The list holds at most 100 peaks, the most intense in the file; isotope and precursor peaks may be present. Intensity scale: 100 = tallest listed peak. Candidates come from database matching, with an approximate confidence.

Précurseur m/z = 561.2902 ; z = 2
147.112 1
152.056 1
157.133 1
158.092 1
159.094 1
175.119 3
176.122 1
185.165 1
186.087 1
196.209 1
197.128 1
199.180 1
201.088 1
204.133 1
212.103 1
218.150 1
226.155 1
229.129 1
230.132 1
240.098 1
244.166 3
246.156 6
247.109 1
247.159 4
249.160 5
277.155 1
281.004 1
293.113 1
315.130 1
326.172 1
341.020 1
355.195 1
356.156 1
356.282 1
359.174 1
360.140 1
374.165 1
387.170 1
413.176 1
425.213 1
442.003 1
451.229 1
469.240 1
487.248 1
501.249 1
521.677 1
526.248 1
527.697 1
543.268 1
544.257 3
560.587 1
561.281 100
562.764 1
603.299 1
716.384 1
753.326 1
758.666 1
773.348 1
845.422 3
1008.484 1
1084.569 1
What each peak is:
- y1, 147.112
- y2-H2O, 226.155
- y2, 244.166
- a2, 249.160
- b2, 277.155
- y3-H2O, 355.195
- internal-TEE, 360.140
- y5, 603.299
- y6, 716.384
- y7, 845.422
- y8, 1008.484
Interpretation: LYEITEEPK
Confidence: 0.99
Modified residues: none
Mass error: +0.6 ppm
Backbone bonds with an ion: 6 of 8
Protein: Phosphoacetylglucosamine mutase (pgm-3, Q19680)
Order not fixed by the main ion series: T5-E7

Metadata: Sample: Caenorhabditis elegans. Sample details: material: whole worm lysate, RNA bait pulldown; time: gravid adult; medium: NGM plates with E. coli HB101. The digest was prepared with trypsin. Instrument = Q Exactive. The software merged each recognised isotope cluster into one peak at charge 1.